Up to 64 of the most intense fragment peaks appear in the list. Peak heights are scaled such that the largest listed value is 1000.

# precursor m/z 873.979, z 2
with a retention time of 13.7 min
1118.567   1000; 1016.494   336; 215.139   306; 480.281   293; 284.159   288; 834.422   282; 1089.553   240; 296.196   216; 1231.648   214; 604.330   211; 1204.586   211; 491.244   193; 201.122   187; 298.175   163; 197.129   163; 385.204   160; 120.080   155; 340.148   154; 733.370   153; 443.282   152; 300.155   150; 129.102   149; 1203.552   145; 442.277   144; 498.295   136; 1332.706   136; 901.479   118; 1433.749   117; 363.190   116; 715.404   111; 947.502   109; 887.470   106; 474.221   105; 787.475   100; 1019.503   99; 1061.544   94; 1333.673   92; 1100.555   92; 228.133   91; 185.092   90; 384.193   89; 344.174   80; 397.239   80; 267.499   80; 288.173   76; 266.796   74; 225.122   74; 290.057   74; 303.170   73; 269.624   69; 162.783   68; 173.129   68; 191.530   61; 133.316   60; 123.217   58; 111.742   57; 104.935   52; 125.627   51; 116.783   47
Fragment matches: 129.102 -> y1-H2O | 173.129 -> a2 | 197.129 -> internal IT-H2O | 201.122 -> b2 | 215.139 -> internal IT | 228.133 -> internal NL | 296.196 -> b3-H2O | 363.190 -> y3 | 397.239 -> b4-H2O | 474.221 -> y4-NH3 | 491.244 -> y4 | 498.295 -> b5-H2O | 604.330 -> y5 | 733.370 -> y6 | 834.422 -> y7 | 947.502 -> y8 | 1061.544 -> y9 | 1100.555 -> y10-H2O | 1118.567 -> y10 | 1231.648 -> y11 | 1332.706 -> y12 | 1433.749 -> y13
Proposed sequence: LSITTIGNLTELQTDK
Match probability: 99%
Runners-up: -
Matched intensity: 49%
Bond coverage: 12 of 15
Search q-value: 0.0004

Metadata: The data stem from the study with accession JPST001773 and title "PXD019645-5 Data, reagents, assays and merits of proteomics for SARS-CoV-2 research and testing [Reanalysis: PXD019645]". Digestion: trypsin. Acquired on Orbitrap Fusion Lumos.